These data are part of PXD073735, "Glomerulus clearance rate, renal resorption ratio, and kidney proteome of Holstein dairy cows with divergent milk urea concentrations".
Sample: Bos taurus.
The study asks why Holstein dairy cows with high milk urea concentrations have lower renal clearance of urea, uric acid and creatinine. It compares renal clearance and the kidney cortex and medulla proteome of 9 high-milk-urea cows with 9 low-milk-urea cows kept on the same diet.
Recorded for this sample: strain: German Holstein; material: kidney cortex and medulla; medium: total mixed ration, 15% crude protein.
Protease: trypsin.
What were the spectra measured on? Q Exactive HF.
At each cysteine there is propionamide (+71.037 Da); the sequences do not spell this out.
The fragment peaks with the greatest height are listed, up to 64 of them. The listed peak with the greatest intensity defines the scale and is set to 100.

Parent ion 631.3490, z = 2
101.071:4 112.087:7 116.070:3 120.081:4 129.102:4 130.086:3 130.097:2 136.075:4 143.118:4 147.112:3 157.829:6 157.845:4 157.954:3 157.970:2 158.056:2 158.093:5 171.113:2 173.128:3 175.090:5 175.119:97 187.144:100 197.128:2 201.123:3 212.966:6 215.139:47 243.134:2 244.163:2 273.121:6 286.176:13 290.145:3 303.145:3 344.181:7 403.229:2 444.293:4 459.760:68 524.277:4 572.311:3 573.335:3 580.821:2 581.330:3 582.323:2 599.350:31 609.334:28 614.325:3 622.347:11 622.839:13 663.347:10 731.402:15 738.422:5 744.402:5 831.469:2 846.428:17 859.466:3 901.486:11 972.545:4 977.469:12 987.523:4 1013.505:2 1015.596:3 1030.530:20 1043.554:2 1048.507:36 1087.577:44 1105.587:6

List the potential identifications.
* TLEYRPVIDR - 0.99

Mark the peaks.
187.144: a2 | 175.119: y1 | 459.760: y7++ | 215.139: b2 | 1087.577: b9 | 599.350: y5 | 1030.530: y8-NH3 | 622.839: prec-NH3++ | 901.486: y7-NH3 | 622.347: prec-H2O++ | 663.347: b5 | 112.087: imm R-NH3 | 344.181: b3 | 273.121: y2-NH3 | 158.093: y1-NH3 | 738.422: y6-NH3 | 136.075: imm Y | 972.545: b8 | 524.277: y8++ | 290.145: y2 | 859.466: b7 | 572.311: y9-NH3++ | 197.128: b2-H2O | 403.229: y3 | 580.821: y9++ | 243.134: internal LE | 582.323: y5-NH3 | 831.469: a7

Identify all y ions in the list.
y1, y2, y3, y5, y7, y8 and y9.

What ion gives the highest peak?
m/z 187.144 is assigned as a2, that is, the first 2 residues (TL), charge 1+, minus CO.

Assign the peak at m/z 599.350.
The annotation at m/z 599.350 is y5, which stands for the last 5 residues (PVIDR), charge 1+.

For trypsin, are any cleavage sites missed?
No site was missed.